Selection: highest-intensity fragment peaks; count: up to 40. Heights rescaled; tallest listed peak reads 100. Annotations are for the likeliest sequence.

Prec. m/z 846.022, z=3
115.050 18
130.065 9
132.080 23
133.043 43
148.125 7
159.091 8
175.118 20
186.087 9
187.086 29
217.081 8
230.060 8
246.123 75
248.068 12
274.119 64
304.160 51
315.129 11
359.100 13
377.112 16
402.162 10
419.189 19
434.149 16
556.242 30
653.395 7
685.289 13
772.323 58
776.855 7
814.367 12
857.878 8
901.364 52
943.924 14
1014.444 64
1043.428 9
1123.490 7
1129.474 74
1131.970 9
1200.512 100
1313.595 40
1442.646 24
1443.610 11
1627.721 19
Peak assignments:
133.043 → immonium C(cam)
159.091 → immonium W
175.118 → y(1)
186.087 → internal GQ
217.081 → internal SE
230.060 → internal C(cam)S-H2O
246.123 → a(2)
248.068 → internal C(cam)S
274.119 → b(2)
304.160 → y(2)
315.129 → internal GQE
359.100 → internal C(cam)SE-H2O
377.112 → internal C(cam)SE
402.162 → y(3)-NH3
419.189 → y(3)
434.149 → b(3)
556.242 → y(4)
685.289 → y(5)
772.323 → y(6)
776.855 → y(13)-H2O++
814.367 → y(14)++
857.878 → y(15)++
901.364 → y(7)
943.924 → y(17)++
1014.444 → y(8)
1129.474 → y(9)
1131.970 → y(20)++
1200.512 → y(10)
1313.595 → y(11)
1442.646 → y(12)
1627.721 → y(14)
Putative IDs:
1. SWC(cam)SEATSGQELADLESEHDER 0.99
Monoisotopic mass: 2535.0456 Da; Matched intensity: 88%; Bonds covered: 17 of 21; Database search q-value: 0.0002; Residues whose order the peaks leave open: S1-W2, S4-E5, A6-T7, G9-Q10

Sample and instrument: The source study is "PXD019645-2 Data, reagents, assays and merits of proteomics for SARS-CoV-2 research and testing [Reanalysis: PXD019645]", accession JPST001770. Proteins were digested with trypsin. Note that the instrument was Orbitrap Fusion Lumos.